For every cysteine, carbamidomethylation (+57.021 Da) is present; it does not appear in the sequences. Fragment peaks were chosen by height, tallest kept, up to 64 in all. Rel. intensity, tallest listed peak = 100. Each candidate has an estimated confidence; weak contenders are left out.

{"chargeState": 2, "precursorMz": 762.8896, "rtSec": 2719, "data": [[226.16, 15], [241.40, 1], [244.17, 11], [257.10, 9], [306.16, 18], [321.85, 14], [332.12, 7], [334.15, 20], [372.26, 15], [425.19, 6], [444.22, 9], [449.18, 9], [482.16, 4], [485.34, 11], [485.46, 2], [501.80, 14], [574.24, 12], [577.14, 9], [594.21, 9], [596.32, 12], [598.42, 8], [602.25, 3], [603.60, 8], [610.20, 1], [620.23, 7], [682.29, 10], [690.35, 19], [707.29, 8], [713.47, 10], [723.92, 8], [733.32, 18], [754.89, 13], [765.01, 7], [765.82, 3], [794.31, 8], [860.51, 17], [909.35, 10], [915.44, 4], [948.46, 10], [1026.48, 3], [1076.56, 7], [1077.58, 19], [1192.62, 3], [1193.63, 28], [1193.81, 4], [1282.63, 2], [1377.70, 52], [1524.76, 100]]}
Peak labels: y2 +PK (244.17) | y3 +K (372.26) | y4 +L (485.34) | y5 +I (598.42) | y6 +D (713.47) | y7 +F (860.51) | y10 2+ +DSE (596.32) | y11 +W (1377.70) | b2 +FW (334.15) | b3 +D (449.18) | y2-H2O (226.16) | b6-H2O (794.31) | b7-H2O (909.35) | a2 (306.16)
Sequences that fit:
* FWDSEFDILKPK: near certain
Modified residues: none
Monoisotopic mass: 1523.7660 Da
Error: -0.9 ppm
Cleavages seen: 9 of 11
Protein: Transcriptional regulator (BKM63_10570, A0A1J7BTN7)
Residues: 30-41
Species: Flavobacterium johnsoniae
Residues whose order the peaks leave open: S4-E5, P11-K12

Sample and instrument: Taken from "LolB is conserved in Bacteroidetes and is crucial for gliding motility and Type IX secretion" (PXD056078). The sample was sourced from Flavobacterium johnsoniae. Digestion protease: trypsin. The measurements were made on timsTOF Pro.